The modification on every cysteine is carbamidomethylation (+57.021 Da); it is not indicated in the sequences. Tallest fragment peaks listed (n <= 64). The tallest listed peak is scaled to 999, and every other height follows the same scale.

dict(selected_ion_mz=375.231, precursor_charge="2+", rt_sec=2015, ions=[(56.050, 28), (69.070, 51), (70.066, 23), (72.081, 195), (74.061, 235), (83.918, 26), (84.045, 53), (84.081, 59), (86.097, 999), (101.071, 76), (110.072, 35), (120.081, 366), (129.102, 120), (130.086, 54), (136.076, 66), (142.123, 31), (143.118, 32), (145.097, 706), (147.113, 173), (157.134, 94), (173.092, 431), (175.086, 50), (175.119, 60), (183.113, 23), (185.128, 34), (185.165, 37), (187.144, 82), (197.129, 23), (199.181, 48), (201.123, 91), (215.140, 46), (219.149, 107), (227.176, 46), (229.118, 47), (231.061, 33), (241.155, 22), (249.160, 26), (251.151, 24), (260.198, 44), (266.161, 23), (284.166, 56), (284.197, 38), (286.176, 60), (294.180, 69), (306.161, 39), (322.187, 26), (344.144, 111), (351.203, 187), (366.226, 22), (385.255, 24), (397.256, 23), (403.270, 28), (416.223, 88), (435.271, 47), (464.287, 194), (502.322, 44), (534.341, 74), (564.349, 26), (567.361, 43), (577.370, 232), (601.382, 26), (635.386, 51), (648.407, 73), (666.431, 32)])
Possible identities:
- TALLGFK 99%
Chemical formula: C36H60N8O9 | Matched intensity: 67% | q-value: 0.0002 | From protein: VOC domain-containing protein (PSYICH_LOCUS11463, A0A9P0D3L7) | Residues: 170-176 | Precursor neutral mass: 748.447 Da | Order not fixed by the main ion series: none
Annotation:
74.06 a1
84.08 imm(K-NH3)
86.10 imm(L/I)
120.08 imm(F)
129.10 y1-H2O
130.09 y1-NH3
145.10 a2
147.11 y1
157.13 int(AL-CO)
173.09 b2
185.13 int(AL)
199.18 int(LL-CO)
227.18 int(LL)
284.20 int(LLG)
286.18 b3
294.18 y2
351.20 y3
366.23 prec-H2O^2
464.29 y4
577.37 y5
648.41 y6

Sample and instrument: Organism(s): Psylliodes chrysocephalus. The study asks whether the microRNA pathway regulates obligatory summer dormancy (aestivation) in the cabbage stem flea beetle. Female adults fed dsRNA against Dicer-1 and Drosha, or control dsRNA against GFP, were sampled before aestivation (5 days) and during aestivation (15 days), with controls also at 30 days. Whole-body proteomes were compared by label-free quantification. Digestion enzyme: trypsin. Setup: Q Exactive, HCD.